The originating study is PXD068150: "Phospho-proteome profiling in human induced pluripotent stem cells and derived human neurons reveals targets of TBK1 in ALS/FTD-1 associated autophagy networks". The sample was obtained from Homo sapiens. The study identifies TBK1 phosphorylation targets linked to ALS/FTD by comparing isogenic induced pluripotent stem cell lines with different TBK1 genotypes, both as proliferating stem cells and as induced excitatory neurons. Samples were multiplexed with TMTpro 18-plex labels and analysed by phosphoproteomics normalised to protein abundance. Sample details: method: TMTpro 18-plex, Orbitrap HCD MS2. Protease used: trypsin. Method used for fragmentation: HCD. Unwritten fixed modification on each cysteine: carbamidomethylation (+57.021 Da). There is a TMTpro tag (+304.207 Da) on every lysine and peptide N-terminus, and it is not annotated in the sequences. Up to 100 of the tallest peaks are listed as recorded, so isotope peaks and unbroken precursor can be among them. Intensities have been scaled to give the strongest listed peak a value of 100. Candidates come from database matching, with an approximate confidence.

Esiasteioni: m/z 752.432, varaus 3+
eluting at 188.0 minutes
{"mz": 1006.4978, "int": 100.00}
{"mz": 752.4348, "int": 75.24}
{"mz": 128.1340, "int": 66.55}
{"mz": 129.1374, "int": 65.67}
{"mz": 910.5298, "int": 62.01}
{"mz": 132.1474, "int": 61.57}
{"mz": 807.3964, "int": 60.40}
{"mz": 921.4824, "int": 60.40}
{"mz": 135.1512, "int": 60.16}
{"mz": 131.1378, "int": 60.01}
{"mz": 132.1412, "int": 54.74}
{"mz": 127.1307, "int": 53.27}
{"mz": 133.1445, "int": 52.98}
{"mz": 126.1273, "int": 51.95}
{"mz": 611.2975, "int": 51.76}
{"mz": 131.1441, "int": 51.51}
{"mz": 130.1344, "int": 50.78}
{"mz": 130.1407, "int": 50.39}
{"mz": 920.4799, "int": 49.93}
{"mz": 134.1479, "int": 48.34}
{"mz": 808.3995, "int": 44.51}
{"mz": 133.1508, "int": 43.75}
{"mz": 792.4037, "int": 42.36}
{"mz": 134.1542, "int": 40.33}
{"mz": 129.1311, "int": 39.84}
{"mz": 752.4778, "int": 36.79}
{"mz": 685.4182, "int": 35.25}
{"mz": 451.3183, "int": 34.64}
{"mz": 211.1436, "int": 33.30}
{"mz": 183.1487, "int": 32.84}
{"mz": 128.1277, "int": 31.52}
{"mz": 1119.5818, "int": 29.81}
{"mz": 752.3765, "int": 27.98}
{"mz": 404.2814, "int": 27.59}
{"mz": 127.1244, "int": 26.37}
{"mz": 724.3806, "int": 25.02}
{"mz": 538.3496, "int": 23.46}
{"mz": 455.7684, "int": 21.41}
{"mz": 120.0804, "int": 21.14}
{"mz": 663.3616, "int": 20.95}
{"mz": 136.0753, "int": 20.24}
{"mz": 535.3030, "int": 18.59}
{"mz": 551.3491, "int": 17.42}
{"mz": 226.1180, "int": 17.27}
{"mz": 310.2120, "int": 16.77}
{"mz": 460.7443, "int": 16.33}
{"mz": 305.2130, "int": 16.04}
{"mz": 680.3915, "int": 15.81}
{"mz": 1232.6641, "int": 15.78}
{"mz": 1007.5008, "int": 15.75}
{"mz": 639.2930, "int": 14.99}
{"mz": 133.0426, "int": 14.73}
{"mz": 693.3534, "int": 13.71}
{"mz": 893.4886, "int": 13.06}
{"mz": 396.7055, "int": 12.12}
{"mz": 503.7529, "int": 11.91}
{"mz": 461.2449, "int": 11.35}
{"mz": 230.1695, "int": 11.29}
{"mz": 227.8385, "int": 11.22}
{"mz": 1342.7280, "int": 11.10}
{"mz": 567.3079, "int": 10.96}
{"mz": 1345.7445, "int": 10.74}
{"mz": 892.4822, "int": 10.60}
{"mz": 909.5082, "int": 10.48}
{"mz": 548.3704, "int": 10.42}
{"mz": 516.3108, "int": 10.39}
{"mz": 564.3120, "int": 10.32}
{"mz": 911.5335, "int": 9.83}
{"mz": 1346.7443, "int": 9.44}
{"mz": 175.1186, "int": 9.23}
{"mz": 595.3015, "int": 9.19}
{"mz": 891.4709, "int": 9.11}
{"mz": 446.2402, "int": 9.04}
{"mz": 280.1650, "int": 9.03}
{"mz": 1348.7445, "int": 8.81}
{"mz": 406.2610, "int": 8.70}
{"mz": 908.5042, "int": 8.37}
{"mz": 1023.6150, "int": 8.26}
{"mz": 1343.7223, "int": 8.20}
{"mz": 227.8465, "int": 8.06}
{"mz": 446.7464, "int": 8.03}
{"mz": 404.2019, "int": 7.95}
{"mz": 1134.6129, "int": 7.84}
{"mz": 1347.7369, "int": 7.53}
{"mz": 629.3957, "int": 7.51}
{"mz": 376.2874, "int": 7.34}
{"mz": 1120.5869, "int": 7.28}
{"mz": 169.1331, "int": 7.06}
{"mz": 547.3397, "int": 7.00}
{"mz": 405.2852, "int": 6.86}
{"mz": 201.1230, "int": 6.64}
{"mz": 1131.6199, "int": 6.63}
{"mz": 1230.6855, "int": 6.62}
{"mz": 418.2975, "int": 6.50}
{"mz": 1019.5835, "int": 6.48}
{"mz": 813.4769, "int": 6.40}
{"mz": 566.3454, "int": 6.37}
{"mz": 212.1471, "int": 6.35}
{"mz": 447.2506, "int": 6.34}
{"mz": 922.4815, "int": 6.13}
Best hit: TEQEVDIILPQFSK, probability 99%
PTMs: only the fixed ones | Chemical formula: C90[13C]14H169N19[15N]4O31 | Monoisotopic mass: 2254.2706 Da | Cleavages seen: 13 of 13 | Organism: Homo sapiens | Observed mass: 2254.274 Da
Identified fragments: 1006.50 [b6], 128.13 [tag reporter], 129.14 [tag reporter], 910.53 [y5], 132.15 [tag reporter], 135.15 [tag reporter], 131.14 [tag reporter], 132.14 [tag reporter], 127.13 [tag reporter], 133.14 [tag reporter], 126.13 [tag reporter], 131.14 [tag reporter], 130.13 [tag reporter], 130.14 [tag reporter], 134.15 [tag reporter], 133.15 [tag reporter], 792.40 [b4], 134.15 [tag reporter], 129.13 [tag reporter], 685.42 [y3], 451.32 [y1], 128.13 [tag reporter], 1119.58 [b7], 127.12 [tag reporter], 538.35 [y2], 455.77 [y5^2], 120.08 [imm F], 663.36 [b3], 535.30 [b2], 305.21 [whole tag], 1232.66 [b8], 1007.50 [b6 M+1], 1345.74 [b9], 911.53 [y5 M+1], 1346.74 [b9 M+1], 891.47 [b5], 1348.74 [b9 M+3], 406.26 [b1], 1023.62 [y6], 1347.74 [b9 M+2], 1120.59 [b7 M+1], 813.48 [y4]